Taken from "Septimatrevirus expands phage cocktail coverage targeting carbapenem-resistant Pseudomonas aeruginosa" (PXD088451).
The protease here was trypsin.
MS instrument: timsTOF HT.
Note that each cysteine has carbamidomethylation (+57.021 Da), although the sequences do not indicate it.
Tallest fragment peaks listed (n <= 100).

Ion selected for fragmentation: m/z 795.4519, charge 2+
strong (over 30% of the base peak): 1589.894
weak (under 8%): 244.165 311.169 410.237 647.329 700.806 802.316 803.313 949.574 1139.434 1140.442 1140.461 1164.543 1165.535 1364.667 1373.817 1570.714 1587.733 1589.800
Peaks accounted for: y2 +PK (244.17), y9 (949.57), y13 (1373.82), p (1589.89)
Ranked matches: {"SEPQAKPEAPLVVPK": "60%"}